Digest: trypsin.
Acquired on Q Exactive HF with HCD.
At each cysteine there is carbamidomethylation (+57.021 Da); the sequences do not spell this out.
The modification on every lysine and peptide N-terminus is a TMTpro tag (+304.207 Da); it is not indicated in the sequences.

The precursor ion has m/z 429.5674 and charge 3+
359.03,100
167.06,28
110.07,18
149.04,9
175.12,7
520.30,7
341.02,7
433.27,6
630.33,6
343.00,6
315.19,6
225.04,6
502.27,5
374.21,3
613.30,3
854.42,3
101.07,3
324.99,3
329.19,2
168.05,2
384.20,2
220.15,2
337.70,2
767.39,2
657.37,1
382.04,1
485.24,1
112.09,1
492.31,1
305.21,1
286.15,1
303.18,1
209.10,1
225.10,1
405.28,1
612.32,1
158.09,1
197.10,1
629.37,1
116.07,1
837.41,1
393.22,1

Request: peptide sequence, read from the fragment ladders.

For the precursor at m/z 429.5674 in charge state 3+, the neutral mass is 1285.680 Da.

y series, reading in from the C-terminus, initial value water plus a proton (19.018):
y1 175.12: +156.10 = R
y2 303.18: +128.06 = Q
y3 374.21: +71.03 = A
y4 502.27: +128.06 = Q
y5 630.33: +128.06 = Q
y6 767.39: +137.06 = H
y7 854.42: +87.03 = S
Subtracting the last y ion from MH+: 432.27 = Q with the terminal +304.21

The b series goes from the N-terminus, and its starting value is a proton (1.007):
b1 433.27: +432.26 = Q with the terminal +304.21
b2 520.30: +87.03 = S
b3 657.37: +137.07 = H

QSHQQAQR, calculated mass 1285.681 Da, is the peptide that was matched.

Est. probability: 99%
Peaks accounted for:
mz,ion
110.07,Imm-H
175.12,y1
520.30,b2
433.27,b1
630.33,y5
502.27,y4
374.21,y3
613.30,y5-17
854.42,y7
101.07,Imm-Q
329.19,b3(2+)
384.20,y6(2+)
767.39,y6
657.37,b3
485.24,y4-17
112.09,Imm-R-17
492.31,a2
305.21,cleaved tag
286.15,y2-17
303.18,y2
405.28,a1
158.09,y1-17
629.37,a3
393.22,b4(2+)